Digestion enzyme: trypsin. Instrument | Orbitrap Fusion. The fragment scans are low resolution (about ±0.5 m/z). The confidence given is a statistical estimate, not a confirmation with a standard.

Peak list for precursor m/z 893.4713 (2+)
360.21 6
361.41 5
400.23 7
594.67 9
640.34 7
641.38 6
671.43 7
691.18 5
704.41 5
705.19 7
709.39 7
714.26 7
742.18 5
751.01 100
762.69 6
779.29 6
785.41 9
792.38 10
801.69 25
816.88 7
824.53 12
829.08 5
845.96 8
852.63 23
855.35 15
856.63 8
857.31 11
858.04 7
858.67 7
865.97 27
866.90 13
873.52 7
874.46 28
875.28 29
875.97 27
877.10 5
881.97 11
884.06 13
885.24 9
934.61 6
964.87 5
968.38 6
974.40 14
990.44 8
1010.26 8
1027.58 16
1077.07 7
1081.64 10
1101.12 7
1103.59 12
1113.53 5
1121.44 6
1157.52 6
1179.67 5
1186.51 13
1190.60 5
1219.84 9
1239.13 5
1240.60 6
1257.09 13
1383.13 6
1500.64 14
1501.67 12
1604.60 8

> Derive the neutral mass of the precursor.
The neutral mass is 1784.928 Da, from (m/z − 1.00728) × 2.

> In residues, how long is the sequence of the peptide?
It contains 17 residues.

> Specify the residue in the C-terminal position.
Arginine (R)

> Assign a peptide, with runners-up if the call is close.
AITPGQDIVVTTDDGKR - 0.99

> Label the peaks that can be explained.
mz,ion
751.01,y14++
874.46,y8-NH3+
801.69,y15++
1500.64,y14+
1103.59,y10+
1501.67,y14+ iso1
792.38,y7+
990.44,y9+
858.04,y16++
873.52,y8-H2O+
360.21,y3+
779.29,b8-NH3+
691.18,y6+
1179.67,b12-NH3+

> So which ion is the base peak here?
That peak, m/z 751.01, is y14++: the last 14 residues (PGQDIVVTTDDGKR), charge 2+.

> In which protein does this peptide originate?
Aconitate hydratase (KP509_20G029300, A0A8T2SEQ8), residues 939 to 955.

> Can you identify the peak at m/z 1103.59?
The peak at m/z 1103.59 is the ion y10+, which here means the last 10 residues (IVVTTDDGKR), charge 1+.

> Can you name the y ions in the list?
y3, y6, y7, y9, y10, y14, y15 and y16.